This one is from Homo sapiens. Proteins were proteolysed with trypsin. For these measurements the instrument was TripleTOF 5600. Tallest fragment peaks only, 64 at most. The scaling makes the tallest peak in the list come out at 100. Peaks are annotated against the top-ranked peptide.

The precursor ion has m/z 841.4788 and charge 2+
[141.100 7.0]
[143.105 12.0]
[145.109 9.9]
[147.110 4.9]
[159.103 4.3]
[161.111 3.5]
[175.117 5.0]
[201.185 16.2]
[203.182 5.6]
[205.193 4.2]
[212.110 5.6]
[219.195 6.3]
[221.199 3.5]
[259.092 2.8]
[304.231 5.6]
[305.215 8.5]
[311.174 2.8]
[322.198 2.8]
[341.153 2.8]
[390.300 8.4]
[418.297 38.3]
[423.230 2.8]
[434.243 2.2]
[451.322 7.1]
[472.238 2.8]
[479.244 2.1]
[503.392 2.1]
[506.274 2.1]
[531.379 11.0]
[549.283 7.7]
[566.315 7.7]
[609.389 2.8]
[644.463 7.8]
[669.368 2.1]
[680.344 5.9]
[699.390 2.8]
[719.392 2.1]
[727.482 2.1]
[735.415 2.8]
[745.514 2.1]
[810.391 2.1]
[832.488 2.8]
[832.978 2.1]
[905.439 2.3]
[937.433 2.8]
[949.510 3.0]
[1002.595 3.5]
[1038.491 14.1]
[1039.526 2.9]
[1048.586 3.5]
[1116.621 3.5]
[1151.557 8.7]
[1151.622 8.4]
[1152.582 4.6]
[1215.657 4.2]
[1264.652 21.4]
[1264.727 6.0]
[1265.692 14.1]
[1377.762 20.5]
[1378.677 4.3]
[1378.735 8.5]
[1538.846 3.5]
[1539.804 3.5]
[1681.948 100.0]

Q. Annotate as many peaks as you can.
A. [(175.12, "y1 +R"), (566.32, "y4 +PFF"), (680.34, "y5 +N"), (937.43, "y7 +QE"), (1038.49, "y8 +T"), (1151.56, "y9 +L"), (1264.65, "y10 +L"), (418.30, "b1 +(itraq8)-I"), (531.38, "b2 +L"), (644.46, "b3 +L"), (745.51, "b4 +T"), (1002.60, "b6 +QE"), (549.28, "y4-NH3"), (390.30, "a1"), (503.39, "a2"), (832.49, "precursor-H2O++"), (832.98, "precursor-NH3++"), (1681.95, "precursor"), (472.24, "internal LTQE")]

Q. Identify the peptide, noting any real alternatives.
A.
* (itraq8)-ILLTQENPFFR (0.99)